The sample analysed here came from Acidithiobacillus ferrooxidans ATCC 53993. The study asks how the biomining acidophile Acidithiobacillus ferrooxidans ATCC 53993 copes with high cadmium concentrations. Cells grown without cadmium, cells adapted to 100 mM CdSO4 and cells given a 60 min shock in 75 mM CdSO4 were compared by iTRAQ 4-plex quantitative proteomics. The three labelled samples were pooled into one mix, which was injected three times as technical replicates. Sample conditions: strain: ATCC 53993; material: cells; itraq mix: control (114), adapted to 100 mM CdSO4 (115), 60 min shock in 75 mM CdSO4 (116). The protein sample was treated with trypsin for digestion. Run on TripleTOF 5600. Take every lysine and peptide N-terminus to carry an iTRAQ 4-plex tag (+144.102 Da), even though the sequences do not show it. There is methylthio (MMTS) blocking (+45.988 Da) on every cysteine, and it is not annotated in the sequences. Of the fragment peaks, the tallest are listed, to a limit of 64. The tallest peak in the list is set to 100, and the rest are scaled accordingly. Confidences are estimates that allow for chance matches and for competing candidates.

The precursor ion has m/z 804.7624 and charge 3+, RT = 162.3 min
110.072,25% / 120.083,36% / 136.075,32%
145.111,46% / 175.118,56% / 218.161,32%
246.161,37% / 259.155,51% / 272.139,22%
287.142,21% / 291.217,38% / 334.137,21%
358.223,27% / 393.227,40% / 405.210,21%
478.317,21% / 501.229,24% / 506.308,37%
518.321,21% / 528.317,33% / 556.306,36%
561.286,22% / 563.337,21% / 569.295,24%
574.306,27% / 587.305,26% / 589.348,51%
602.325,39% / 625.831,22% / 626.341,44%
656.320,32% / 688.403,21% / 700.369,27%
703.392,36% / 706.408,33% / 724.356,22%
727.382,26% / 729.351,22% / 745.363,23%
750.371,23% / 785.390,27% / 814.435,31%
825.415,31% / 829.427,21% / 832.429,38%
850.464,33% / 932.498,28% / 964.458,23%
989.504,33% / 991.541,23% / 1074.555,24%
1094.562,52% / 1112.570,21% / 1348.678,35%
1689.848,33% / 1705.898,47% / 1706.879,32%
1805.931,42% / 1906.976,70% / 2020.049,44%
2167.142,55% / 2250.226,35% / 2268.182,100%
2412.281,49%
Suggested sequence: TFLTVGQGVDRYVQWLTER
Probability: 99%
Alternatives: none found
Modifications: only the fixed ones
Monoisotopic mass: 2411.2719 Da
Error: -2.7 ppm
Cleavages seen: 11 of 18
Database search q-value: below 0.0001
Protein match: ADP-L-glycero-D-manno-heptose-6-epimerase (rfaD, A0A2W1KE46)
Position in protein: 309-327
Observed mass: 2411.265 Da
Order taken from the database: Q7-D10, Y12-V13, Q14-L16, T17-E18
What each peak is:
ion	m/z
imm. F	120.083
imm. Y	136.075
intact tag	145.111
y1	175.118
a1	218.161
b1	246.161
b2	393.227
y3	405.210
a3	478.317
b3	506.308
b4-H2O	589.348
y9++	625.831
b5-H2O	688.403
y11-NH3++	724.356
y6-H2O	814.435
y13++	825.415
y6	832.429
y8	1094.562
y10-NH3	1348.678
y14-NH3	1689.848
y14	1706.879
y15	1805.931
y16	1906.976
y17	2020.049
y18	2167.142
prec	2412.281